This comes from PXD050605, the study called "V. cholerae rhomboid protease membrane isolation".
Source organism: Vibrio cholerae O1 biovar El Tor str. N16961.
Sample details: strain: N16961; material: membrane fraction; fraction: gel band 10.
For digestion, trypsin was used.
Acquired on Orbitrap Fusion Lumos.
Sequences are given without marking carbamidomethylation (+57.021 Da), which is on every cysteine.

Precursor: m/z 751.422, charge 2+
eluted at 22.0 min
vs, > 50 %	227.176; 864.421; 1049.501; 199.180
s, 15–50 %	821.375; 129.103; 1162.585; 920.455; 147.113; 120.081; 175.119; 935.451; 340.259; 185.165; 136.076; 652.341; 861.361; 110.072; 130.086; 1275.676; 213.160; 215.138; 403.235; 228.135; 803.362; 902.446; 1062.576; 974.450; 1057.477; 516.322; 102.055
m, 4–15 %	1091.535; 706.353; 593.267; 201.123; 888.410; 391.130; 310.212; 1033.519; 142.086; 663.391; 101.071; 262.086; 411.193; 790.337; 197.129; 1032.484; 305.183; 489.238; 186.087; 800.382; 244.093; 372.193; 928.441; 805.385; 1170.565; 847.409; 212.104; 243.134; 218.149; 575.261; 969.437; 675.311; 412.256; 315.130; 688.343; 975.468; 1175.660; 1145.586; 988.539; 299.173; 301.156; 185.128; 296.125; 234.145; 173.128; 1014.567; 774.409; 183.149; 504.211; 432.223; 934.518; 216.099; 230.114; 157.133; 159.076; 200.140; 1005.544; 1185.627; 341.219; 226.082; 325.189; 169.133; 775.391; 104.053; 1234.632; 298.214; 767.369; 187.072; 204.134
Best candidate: ILLINAPDNSIYR (confident, 99%)
Modifications: none
Molecular formula: C68H112N18O20
Monoisotopic mass: 1500.8300 Da
Intensity explained: 34%
Backbone bonds with an ion: 8 of 12
From protein: endopeptidase La (VC_1482, Q9KS01)
Protein positions: 103-115
Taxon: Vibrio cholerae
Neutral mass: 1500.829 Da
Residues whose order the peaks leave open: N9-Y12
Explained peaks:
136.076,imm Y
175.119,y1
199.180,a2
227.176,b2
299.173,internal-INA
340.259,b3
341.219,internal-LIN
412.256,internal-LINA
652.341,y5
767.369,y6
864.421,y7
935.451,y8
1032.484,y9-NH3
1049.501,y9
1162.585,y10
1275.676,y11